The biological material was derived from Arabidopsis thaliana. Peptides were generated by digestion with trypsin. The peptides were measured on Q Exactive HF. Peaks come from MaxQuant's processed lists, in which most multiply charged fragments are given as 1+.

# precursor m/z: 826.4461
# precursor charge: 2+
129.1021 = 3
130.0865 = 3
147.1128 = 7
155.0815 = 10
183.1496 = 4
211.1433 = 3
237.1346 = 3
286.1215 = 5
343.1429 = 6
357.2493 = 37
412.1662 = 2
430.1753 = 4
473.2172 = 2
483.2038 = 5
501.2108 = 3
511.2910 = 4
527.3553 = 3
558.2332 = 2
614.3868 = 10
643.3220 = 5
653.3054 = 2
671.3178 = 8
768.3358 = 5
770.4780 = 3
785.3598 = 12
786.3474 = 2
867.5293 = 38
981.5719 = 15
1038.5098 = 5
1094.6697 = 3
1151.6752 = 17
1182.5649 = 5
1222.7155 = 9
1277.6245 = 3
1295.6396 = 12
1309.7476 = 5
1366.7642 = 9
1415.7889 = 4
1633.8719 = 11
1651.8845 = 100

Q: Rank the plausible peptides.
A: {"PGMGSAGLNPGVSGLPLK": "99%"}

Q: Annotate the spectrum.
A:
y1 +K	147.1128
y3 +PL	357.2493
y5 +GL	527.3553
y6 +S	614.3868
y8 +GV	770.4780
y9 +P	867.5293
y10 +N	981.5719
y12 +GL	1151.6752
y13 +A	1222.7155
y14 +S	1309.7476
y15 +G	1366.7642
b2 +PG	155.0815
b3 +M	286.1215
b4 +G	343.1429
b5 +S	430.1753
b6 +A	501.2108
b7 +G	558.2332
b8 +L	671.3178
b9 +N	785.3598
b12 +PGV	1038.5098
b14 +SG	1182.5649
b15 +L	1295.6396
y1-H2O	129.1021
y1-NH3	130.0865
b5-H2O	412.1662
b6-H2O	483.2038
b8-H2O	653.3054
b9-NH3	768.3358
b15-H2O	1277.6245
a6	473.2172
a8	643.3220
precursor	1651.8845
int LP-CO	183.1496
int LP	211.1433
int PGVSGL	511.2910

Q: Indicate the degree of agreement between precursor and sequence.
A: Referenced to the computed m/z of 826.4454, the error is +0.8 ppm.

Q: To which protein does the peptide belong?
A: Transcriptional corepressor LEUNIG_HOMOLOG (LUH, O48847), residues 232 to 249; number of other genes with the same peptide: 3.